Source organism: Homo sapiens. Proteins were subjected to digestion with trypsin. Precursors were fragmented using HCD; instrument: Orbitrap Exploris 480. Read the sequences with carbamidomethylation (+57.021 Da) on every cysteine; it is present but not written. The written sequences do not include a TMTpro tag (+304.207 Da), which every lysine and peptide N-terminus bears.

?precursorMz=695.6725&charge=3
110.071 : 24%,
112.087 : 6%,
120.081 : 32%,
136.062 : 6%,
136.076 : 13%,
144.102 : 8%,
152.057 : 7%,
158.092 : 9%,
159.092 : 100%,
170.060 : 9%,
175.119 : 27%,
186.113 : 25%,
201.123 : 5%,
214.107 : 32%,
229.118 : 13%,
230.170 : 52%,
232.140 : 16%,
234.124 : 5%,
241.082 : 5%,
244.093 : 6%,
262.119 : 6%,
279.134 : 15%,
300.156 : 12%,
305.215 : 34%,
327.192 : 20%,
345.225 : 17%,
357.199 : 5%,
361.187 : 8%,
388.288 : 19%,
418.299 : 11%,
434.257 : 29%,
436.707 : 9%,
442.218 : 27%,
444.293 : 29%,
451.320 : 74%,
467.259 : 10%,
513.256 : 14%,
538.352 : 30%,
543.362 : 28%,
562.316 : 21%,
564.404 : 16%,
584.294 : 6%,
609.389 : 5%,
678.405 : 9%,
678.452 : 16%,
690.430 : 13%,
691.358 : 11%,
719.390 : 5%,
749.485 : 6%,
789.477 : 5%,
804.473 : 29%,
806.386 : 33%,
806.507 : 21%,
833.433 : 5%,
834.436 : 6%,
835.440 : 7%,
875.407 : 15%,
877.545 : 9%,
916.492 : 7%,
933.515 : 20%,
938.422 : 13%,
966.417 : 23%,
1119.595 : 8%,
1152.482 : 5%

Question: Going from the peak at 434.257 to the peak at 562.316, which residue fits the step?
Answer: Gap: 128.059 | Match: glutamine (Q) | Residue mass: 128.059

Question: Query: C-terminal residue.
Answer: Arginine (R).

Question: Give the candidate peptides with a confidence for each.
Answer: EQEDCWENFVVLGR 99%

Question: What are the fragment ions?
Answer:
m/z 159.092: imm. W
m/z 305.215: intact tag
m/z 806.386: b4
m/z 120.081: imm. F
m/z 444.293: y4
m/z 804.473: y7
m/z 434.257: b1
m/z 543.362: y5
m/z 175.119: y1
m/z 966.417: b5
m/z 562.316: b2
m/z 933.515: y8
m/z 345.225: y3
m/z 232.140: y2
m/z 938.422: a5
m/z 690.430: y6
m/z 691.358: b3
m/z 467.259: y8^2+
m/z 158.092: y1-17
m/z 361.187: NFV internal
m/z 1119.595: y9
m/z 916.492: y8-17
m/z 244.093: EN internal
m/z 262.119: NF internal
m/z 112.087: imm. R-17
m/z 234.124: NF-28 internal

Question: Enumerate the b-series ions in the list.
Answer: b1, b2, b3, b4 and b5.

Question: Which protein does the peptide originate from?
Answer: Zinc finger CCHC domain-containing protein 3 (ZCCHC3, Q9NUD5), residues 234 to 247.

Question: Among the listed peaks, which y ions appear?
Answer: y1, y2, y3, y4, y5, y6, y7, y8 and y9.

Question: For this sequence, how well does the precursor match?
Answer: Taking 695.6725 as the calculated m/z, the error equals -0.1 ppm.